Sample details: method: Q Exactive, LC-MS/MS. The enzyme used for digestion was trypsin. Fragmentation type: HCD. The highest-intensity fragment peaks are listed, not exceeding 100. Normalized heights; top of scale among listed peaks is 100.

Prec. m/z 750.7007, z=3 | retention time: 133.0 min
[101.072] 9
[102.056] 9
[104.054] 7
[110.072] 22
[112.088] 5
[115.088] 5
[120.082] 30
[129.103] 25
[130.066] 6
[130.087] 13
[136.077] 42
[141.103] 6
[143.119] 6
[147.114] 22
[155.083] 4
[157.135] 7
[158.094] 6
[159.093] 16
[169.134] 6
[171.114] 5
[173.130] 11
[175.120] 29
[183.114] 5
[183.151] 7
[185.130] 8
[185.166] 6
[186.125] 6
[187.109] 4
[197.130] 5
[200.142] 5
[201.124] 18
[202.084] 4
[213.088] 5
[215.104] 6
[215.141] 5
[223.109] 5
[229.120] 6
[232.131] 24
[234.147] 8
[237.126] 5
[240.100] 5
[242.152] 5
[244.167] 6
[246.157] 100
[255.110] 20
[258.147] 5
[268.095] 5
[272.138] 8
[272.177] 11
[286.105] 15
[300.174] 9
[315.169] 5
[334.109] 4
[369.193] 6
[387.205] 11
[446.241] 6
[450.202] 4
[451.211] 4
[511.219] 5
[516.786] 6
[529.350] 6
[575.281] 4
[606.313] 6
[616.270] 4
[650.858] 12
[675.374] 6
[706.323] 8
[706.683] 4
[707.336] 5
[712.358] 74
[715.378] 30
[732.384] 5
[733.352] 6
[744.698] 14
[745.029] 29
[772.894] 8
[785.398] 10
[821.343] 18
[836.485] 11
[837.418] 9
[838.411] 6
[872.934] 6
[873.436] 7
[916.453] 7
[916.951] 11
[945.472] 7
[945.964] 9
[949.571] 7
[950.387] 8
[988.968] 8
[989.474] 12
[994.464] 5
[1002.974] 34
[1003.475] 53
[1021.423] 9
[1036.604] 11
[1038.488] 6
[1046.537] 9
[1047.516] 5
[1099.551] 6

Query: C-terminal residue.
Arginine (R).

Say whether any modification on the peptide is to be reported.
No.

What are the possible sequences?
DRFSAEDEALSNIAREAEAR, probability 99%

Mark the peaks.
102.056,Imm-E
112.088,Imm-R-NH3
120.082,Imm-F
158.094,y1-NH3
175.120,y1
246.157,y2
255.110,b2-NH3
272.138,b2
315.169,int(LSN)
446.241,y4
511.219,b9^2
575.281,y5
650.858,y12^2
706.323,b6
712.358,y19^3
715.378,y13^2
744.698,precursor-H2O^3
745.029,precursor-NH3^3
772.894,y14^2
785.398,y7-NH3
821.343,b7
837.418,y15^2
838.411,b15^2
872.934,y16^2
873.436,y16^2+i
916.453,y17^2
916.951,y17^2+i
950.387,b8
994.464,b18-NH3^2
1002.974,b18^2
1003.475,b18^2+i
1021.423,b9
1038.488,b19^2
1099.551,y10-NH3